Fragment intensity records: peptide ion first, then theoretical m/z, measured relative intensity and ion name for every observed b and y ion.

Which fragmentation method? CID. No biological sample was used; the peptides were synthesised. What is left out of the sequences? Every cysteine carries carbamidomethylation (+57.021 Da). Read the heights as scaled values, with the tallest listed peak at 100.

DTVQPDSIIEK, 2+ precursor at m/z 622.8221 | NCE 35
	217.082 3 [b2]
	276.155 2 [y2]
	316.150 8 [b3]
	389.239 3 [y3]
	444.209 16 [b4]
	465.251 5 [y8 2+]
	514.785 13 [y9 2+]
	589.356 2 [y5]
	801.435 100 [y7]
	856.405 1 [b8]
	929.494 19 [y8]
	969.489 1 [b9]
	1028.562 2 [y9]
	1098.531 2 [b10]

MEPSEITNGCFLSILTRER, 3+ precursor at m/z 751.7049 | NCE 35
	261.090 5 [b2]
	783.906 16 [y13 2+]
	840.448 13 [y14 2+]
	904.970 8 [y15 2+]
	948.486 5 [y16 2+]
	997.012 100 [y17 2+]

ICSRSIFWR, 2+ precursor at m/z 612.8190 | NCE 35
	175.119 6 [y1]
	274.122 10 [b2]
	354.695 2 [y5 2+]
	359.189 1 [b6 2+]
	361.198 13 [y2]
	432.723 6 [b7 2+]
	476.262 37 [y7 2+]
	508.267 25 [y3]
	517.255 18 [b4]
	525.763 4 [b8 2+]
	556.277 18 [y8 2+]
	604.287 100 [b5]
	621.351 11 [y4]
	708.383 43 [y5]
	717.371 21 [b6]
	864.484 59 [y6]
	951.516 5 [y7]
	1050.519 50 [b8]

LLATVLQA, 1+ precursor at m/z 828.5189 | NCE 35
	298.213 3 [b3]
	331.198 8 [y3]
	399.260 7 [b4]
	430.266 6 [y4]
	498.329 60 [b5]
	531.314 13 [y5]
	602.351 15 [y6]
	611.413 64 [b6]
	715.435 5 [y7]
	739.471 100 [b7]

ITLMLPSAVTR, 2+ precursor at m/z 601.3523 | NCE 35
	215.139 4 [b2]
	276.167 2 [y2]
	328.223 3 [b3]
	375.235 2 [y3]
	459.264 16 [b4]
	494.286 16 [y9 2+]
	533.304 2 [y5]
	544.810 9 [y10 2+]
	572.348 44 [b5]
	630.357 100 [y6]
	743.441 25 [y7]
	827.470 1 [b8]
	874.482 18 [y8]
	926.538 1 [b9]
	987.566 19 [y9]

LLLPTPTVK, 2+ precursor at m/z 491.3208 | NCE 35
	227.175 44 [b2]
	321.695 2 [y6 2+]
	340.259 40 [b3]
	378.237 42 [y7 2+]
	642.382 100 [y6]
	755.466 48 [y7]

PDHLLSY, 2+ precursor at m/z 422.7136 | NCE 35
	182.081 52 [y1]
	269.113 100 [y2]
	288.661 5 [b5 2+]
	332.177 22 [b6 2+]
	350.146 10 [b3]
	382.197 14 [y3]
	463.230 30 [b4]
	495.281 3 [y4]
	576.314 96 [b5]
	663.346 61 [b6]
	747.367 1 [y6]

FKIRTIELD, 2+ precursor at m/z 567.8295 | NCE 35
	247.129 7 [y2]
	276.171 6 [b2]
	376.171 2 [y3]
	380.247 2 [b6 2+]
	389.255 4 [b3]
	430.248 2 [y7 2+]
	444.769 17 [b7 2+]
	489.255 2 [y4]
	494.295 6 [y8 2+]
	501.311 100 [b8 2+]
	545.356 17 [b4]
	646.404 2 [b5]
	746.404 8 [y6]
	759.488 16 [b6]
	859.488 27 [y7]
	888.530 23 [b7]
	1001.614 3 [b8]

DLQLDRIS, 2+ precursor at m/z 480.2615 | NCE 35
	219.134 11 [y2]
	229.118 25 [b2]
	357.177 74 [b3]
	366.206 70 [y6 2+]
	371.198 33 [b6 2+]
	375.235 17 [y3]
	422.748 6 [y7 2+]
	427.740 77 [b7 2+]
	470.261 47 [b4]
	490.262 59 [y4]
	585.288 7 [b5]
	603.346 100 [y5]
	731.405 48 [y6]
	741.389 53 [b6]
	854.473 53 [b7]

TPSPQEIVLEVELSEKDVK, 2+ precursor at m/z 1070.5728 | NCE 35
	361.208 5 [y3]
	489.303 9 [y4]
	511.251 2 [b5]
	588.311 1 [y10 2+]
	618.346 4 [y5]
	640.294 7 [b6]
	644.853 2 [y11 2+]
	705.378 16 [y6]
	750.930 1 [y13 2+]
	753.378 12 [b7]
	815.451 2 [y14 2+]
	818.462 24 [y7]
	852.446 14 [b8]
	879.480 3 [y15 2+]
	890.472 2 [b16 2+]
	928.007 100 [y16 2+]
	947.504 66 [y8]
	965.530 14 [b9]
	971.523 86 [y17 2+]
	997.520 18 [b18 2+]
	1020.049 10 [y18 2+]
	1046.573 47 [y9]
	1094.573 10 [b10]
	1175.615 37 [y10]
	1193.641 12 [b11]
	1288.699 57 [y11]
	1322.684 10 [b12]
	1387.768 54 [y12]
	1435.768 11 [b13]
	1500.852 22 [y13]
	1629.895 9 [y14]
	1651.843 2 [b15]
	1757.953 1 [y15]
	1779.938 3 [b16]
	1855.006 4 [y16]
	1894.964 13 [b17]
	1942.038 3 [y17]

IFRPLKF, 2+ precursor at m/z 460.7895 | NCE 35
	166.086 35 [y1]
	252.663 2 [y4 2+]
	257.660 1 [b4 2+]
	261.160 21 [b2]
	294.181 16 [y2]
	314.202 11 [b5 2+]
	330.713 3 [y5 2+]
	378.250 83 [b6 2+]
	404.247 22 [y6 2+]
	407.265 1 [y3]
	417.261 43 [b3]
	504.318 24 [y4]
	514.314 4 [b4]
	627.398 100 [b5]
	660.419 32 [y5]
	755.493 76 [b6]
	807.488 12 [y6]

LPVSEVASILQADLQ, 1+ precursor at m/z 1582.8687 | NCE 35
	526.287 2 [b5]
	574.283 1 [y5]
	625.356 5 [b6]
	687.367 5 [y6]
	696.393 12 [b7]
	783.425 10 [b8]
	800.451 2 [y7]
	887.483 6 [y8]
	896.509 41 [b9]
	958.520 7 [y9]
	1009.593 25 [b10]
	1057.589 3 [y10]
	1137.651 39 [b11]
	1186.631 1 [y11]
	1208.688 44 [b12]
	1273.663 5 [y12]
	1323.715 94 [b13]
	1372.732 1 [y13]
	1436.800 100 [b14]
	1469.785 2 [y14]

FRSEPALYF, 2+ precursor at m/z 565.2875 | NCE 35
	166.086 4 [y1]
	329.150 29 [y2]
	401.216 2 [b7 2+]
	442.234 2 [y3]
	482.748 100 [b8 2+]
	520.251 5 [b4]
	610.324 4 [y5]
	688.341 4 [b6]
	801.425 39 [b7]
	964.489 23 [b8]